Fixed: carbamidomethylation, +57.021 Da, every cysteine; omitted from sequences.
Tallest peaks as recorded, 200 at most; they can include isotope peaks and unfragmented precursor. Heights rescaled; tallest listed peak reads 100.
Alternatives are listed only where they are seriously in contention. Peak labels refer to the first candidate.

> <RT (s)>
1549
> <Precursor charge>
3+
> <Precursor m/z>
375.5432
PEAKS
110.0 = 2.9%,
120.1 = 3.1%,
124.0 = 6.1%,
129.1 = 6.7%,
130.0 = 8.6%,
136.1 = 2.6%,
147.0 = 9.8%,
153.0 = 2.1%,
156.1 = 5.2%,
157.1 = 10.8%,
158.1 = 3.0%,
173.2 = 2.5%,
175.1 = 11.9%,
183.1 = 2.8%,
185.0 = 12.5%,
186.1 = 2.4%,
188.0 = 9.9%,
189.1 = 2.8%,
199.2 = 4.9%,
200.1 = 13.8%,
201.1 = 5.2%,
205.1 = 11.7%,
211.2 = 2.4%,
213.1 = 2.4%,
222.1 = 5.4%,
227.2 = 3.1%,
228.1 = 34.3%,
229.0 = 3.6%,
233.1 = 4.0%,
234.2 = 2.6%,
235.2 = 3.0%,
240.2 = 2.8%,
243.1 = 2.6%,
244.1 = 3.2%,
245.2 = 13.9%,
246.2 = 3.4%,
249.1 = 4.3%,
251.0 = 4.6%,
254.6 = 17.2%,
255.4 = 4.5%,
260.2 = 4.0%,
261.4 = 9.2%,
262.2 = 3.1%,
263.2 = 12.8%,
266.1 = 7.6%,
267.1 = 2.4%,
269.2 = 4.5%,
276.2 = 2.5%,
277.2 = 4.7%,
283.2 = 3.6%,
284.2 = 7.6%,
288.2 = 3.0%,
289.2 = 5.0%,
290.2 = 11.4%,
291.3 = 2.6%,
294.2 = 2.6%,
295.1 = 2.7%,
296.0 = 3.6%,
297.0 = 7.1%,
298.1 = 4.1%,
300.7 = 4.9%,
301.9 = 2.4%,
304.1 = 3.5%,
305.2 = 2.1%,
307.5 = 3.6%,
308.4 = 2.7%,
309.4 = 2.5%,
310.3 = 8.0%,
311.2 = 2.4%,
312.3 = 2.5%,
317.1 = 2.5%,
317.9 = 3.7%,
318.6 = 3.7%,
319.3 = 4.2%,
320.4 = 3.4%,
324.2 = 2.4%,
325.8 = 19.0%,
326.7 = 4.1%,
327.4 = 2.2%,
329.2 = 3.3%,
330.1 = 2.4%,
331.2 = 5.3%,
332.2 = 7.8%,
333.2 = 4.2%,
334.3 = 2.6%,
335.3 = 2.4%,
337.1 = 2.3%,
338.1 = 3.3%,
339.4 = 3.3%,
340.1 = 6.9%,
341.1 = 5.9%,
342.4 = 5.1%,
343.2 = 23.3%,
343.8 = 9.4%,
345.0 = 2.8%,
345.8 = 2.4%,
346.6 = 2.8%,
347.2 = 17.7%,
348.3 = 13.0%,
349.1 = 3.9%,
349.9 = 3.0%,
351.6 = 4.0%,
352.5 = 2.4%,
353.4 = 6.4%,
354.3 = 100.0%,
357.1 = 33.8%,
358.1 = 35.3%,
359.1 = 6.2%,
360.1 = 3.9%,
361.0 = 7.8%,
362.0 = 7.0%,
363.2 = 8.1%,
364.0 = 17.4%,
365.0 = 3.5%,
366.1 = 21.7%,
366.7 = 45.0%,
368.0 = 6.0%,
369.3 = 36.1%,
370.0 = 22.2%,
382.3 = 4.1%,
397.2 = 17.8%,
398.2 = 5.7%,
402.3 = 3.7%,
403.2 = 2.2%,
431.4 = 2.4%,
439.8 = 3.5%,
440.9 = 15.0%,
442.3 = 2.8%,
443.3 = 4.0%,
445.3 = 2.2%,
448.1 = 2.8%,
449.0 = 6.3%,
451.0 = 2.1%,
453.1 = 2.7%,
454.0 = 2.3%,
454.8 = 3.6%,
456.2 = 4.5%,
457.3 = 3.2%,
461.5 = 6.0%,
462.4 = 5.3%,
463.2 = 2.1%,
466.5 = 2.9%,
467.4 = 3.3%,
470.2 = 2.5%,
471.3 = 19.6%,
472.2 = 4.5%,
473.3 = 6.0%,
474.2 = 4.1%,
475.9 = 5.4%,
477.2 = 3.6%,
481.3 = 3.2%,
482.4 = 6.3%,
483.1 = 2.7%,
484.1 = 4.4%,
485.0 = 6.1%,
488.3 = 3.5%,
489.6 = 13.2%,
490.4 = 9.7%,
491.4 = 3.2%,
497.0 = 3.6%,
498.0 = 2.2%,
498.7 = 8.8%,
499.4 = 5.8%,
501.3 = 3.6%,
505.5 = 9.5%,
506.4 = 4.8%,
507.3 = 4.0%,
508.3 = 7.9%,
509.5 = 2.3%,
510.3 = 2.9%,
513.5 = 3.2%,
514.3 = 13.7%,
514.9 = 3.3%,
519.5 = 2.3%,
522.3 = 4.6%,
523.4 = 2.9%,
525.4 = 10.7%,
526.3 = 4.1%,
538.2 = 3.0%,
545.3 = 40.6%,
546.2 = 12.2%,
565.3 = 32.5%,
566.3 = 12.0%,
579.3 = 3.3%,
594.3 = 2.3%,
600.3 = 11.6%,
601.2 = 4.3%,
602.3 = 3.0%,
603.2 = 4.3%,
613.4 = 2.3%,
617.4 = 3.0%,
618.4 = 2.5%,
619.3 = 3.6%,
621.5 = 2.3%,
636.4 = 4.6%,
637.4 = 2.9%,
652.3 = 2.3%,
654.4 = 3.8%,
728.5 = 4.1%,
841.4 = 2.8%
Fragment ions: y1 +K at 147.0, y3 +IH at 397.2, y4 +Q at 525.4, y4 2+ at 263.2, y7 2+ +LLE at 440.9, y8 2+ +M[+15.9949] at 514.3, b2 +PM[+15.9949] at 245.2, b3 +L at 358.1, b4 +L at 471.3, b5 +E at 600.3, b8 2+ +QIH at 489.6, y1-NH3 at 130.0, b3 iso1 at 359.1, y3 iso1 at 398.2, b4 iso1 at 472.2, y4 iso1 at 526.3, b5 iso1 at 601.2
Putative IDs:
- PM[+15.9949]LLEQIHK - 0.99
PTMs: oxidation on M2
Calculated monoisotopic mass: 1123.6060 Da
Mass error: +1.6 ppm
Bond coverage: 7 of 8
Neutral mass: 1123.608 Da
Cleavage: one end was not made by the enzyme
Order not fixed by the main ion series: I7-H8

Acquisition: Synthetic tryptic peptides representing human proteins were made in pools of about 1,000 peptides and measured by LC-MS/MS. Runs differ by peptide pool and by fragmentation method (HCD, CID, ETD, EThCD), to build a spectral library for deep-learning spectrum prediction. Conditions of this sample: run type: standard; material: synthetic tryptic peptide pool. For these measurements the instrument was Orbitrap Fusion ETD and fragmentation was done by CID. Fragment m/z values are accurate only to about 0.5. Sample: chemically synthesised peptides.